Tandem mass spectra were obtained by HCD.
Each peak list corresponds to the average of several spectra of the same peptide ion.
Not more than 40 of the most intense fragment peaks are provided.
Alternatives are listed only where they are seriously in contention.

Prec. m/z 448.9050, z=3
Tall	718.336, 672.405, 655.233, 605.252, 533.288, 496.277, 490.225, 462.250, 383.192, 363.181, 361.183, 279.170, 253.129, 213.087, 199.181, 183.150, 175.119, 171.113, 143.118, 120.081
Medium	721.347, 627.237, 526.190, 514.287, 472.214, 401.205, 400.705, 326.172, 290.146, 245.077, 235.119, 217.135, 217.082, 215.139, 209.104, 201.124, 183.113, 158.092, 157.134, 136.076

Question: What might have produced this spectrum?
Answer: AVETLILDEADR (prob. 0.99)

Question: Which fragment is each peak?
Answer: y5 605.252 | y1 175.119 | a2 143.118 | y4 490.225 | b2 171.113 | y6 718.336 | y3 361.183 | b4-H2O 383.192 | b5-H2O 496.277 | b4 401.205 | y4-H2O 472.214 | y1-NH3 158.092 | b5 514.287 | internal TL 215.139 | internal DE 245.077 | y2 290.146 | internal DE-CO 217.082

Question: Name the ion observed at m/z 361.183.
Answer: m/z 361.183, ion y3, the last 3 residues (ADR), charge 1+.